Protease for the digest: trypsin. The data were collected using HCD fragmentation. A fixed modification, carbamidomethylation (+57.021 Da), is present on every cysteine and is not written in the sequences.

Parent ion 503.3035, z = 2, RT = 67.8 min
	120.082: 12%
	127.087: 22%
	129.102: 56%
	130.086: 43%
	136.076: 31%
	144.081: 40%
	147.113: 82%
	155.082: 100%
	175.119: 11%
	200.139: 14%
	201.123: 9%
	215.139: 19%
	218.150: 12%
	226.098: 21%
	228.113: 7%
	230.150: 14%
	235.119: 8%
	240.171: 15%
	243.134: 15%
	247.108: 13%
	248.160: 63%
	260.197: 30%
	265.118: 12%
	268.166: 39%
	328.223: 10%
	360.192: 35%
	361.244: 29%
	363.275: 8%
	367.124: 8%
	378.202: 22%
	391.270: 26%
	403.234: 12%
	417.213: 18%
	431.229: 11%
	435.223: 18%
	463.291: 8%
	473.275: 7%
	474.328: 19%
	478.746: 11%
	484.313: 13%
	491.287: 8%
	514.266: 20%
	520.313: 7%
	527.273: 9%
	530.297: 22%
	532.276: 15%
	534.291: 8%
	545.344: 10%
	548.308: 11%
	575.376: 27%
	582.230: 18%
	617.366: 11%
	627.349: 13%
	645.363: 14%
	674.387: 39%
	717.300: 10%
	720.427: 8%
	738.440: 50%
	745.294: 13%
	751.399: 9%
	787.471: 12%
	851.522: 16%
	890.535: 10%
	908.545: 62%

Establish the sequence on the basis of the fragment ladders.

Given a precursor m/z of 503.3035 and a charge of 2+, the neutral mass equals 1004.592 Da.

y-ion ladder, read starting at the C-terminus, from H2O plus a proton (19.018):
y1 147.113: +128.095 = K
y2 248.160: +101.047 = T
y3 361.244: +113.084 = L/I
y4 474.328: +113.084 = L/I
y5 575.376: +101.048 = T
y6 738.440: +163.064 = Y
y7 851.522: +113.082 = L/I
y8 908.545: +57.023 = G
Taking the last y ion from MH+ leaves 97.05 = P

For the b series, read from the N-terminus and start from a proton (1.007):
b2 155.082: +154.075 = a mass that would fit G + P
b3 268.166: +113.084 = L/I
b4 431.229: +163.063 = Y
b5 532.276: +101.047 = T
b6 645.363: +113.087 = L/I
What is left from the last b ion to MH+ less water: 342.23 = an unread stretch

Matched peptide: PGIYTLLTK. Calculated mass: 1004.591 Da. The mass differences alone cannot distinguish L from I.

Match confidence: high, 99%
Explained peaks:
mz,ion
127.087,a(2)
129.102,y(1)-H2O
130.086,y(1)-NH3
136.076,immonium Y
147.113,y(1)
155.082,b(2)
215.139,internal TL
230.150,y(2)-H2O
240.171,a(3)
247.108,internal YT-H2O
248.160,y(2)
265.118,internal YT
268.166,b(3)
328.223,internal TLL
360.192,internal IYT-H2O
361.244,y(3)
378.202,internal IYT
403.234,a(4)
431.229,b(4)
435.223,internal GIYT
474.328,y(4)
491.287,internal IYTL
514.266,b(5)-H2O
532.276,b(5)
575.376,y(5)
617.366,a(6)
627.349,b(6)-H2O
645.363,b(6)
720.427,y(6)-H2O
738.440,y(6)
851.522,y(7)
890.535,y(8)-H2O
908.545,y(8)